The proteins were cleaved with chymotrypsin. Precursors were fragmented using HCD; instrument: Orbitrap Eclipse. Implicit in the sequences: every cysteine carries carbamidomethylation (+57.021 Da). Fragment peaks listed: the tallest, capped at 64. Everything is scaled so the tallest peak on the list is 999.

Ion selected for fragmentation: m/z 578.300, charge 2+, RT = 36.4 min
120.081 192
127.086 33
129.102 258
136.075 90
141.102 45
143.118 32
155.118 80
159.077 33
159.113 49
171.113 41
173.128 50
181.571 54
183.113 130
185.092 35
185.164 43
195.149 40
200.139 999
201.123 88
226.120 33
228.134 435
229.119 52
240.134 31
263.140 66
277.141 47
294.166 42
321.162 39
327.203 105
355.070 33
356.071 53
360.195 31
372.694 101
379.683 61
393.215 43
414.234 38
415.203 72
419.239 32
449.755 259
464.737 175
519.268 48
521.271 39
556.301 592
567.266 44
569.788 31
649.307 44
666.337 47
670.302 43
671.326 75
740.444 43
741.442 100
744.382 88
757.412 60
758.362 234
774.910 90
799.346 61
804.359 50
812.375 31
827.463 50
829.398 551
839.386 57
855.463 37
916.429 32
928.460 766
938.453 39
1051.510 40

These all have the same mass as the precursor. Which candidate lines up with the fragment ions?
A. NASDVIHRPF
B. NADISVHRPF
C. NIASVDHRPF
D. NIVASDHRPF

NIVASDHRPF, labeled D. In terms of matched b and y ions, the counts are 4 for A, 4 for B, 8 for C and 12 for D.

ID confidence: confident
Fragment assignments: 120.081 is Imm-F | 143.118 is int VA-CO | 159.077 is int AS | 171.113 is int VA | 200.139 is a2 | 228.134 is b2 | 263.140 is y2 | 294.166 is int HR | 327.203 is b3 | 379.683 is y6++ | 415.203 is y7++ | 419.239 is y3 | 464.737 is y8++ | 556.301 is y4 | 569.788 is precursor-NH3++ | 671.326 is y5 | 758.362 is y6 | 812.375 is y7-NH3 | 829.398 is y7 | 928.460 is y8